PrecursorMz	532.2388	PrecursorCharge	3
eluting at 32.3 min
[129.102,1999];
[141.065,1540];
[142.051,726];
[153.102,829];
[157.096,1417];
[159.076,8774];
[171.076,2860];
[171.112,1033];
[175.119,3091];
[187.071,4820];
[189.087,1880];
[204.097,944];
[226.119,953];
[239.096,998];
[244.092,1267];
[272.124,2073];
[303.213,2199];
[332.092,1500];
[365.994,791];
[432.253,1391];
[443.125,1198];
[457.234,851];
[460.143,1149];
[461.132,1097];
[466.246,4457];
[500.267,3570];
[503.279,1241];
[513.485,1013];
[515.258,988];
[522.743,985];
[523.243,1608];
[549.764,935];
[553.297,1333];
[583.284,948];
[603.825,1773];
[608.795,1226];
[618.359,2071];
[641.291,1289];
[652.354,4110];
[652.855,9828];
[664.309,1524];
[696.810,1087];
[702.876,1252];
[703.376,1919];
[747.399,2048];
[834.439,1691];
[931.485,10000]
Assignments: 175.119 -> y1 +R, 303.213 -> y2 +K, 432.253 -> y3 +E, 618.359 -> y5 +SV, 747.399 -> y6 +E, 834.439 -> y7 +S, 931.485 -> y8 +P, 466.246 -> y8^2+, 583.284 -> y10^2+ +SM(ox), 187.071 -> b2 +DA, 159.076 -> a2, 244.092 -> int. QD
Proposed peptide: DAQDSM(ox)PSESVEKR
ID confidence: 0.99
Mods: oxidation on M6
Formula: C62H103N19O28S
Mass error: +0.3 ppm
Share of listed intensity explained: 42%
Neutral mass: 1593.695 Da

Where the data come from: Organism(s): Arabidopsis thaliana. The sample: material: seedlings; time: 8 days growth, 6 h biotin labelling; medium: liquid medium; extract: streptavidin-purified biotinylated proteins, on-bead trypsin digest. The proteins underwent trypsin digestion. Acquired on Q Exactive Plus.